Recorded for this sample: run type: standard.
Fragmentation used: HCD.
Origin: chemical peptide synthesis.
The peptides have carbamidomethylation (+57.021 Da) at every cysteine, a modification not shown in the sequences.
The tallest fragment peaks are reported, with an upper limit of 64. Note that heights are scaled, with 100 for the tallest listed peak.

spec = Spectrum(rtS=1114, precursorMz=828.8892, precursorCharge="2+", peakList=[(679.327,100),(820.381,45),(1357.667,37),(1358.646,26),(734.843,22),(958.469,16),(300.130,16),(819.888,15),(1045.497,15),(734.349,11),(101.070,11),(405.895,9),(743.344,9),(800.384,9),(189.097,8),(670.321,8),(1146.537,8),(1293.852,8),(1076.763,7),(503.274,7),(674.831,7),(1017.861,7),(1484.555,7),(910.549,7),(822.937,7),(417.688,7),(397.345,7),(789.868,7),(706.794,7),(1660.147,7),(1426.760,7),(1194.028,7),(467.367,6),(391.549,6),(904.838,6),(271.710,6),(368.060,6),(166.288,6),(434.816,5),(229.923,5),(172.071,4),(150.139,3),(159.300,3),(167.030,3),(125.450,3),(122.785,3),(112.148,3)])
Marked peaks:
- y8, 958.469
- y9 +S, 1045.497
- y10 +T, 1146.537
- y12 +PN, 1357.667
- y12++, 679.327
- y13++ +Q, 743.344
- y14++ +N, 800.384
- b2 +GN, 172.071
- b3 +Q, 300.130
- y12-H2O++, 670.321
- y13-H2O++, 734.349
- y13-NH3++, 734.843
- prec-H2O++, 819.888
- prec-NH3++, 820.381
- Q immonium, 101.070
Suggested sequence: GNQPNTSGSSFYNKR [very likely, 90%]
Modifications: none; Elemental formula: C69H105N23O25; Mass error: -0.8 ppm; Intensity explained: 60%; Order taken from the database: P4-N5, G8-R15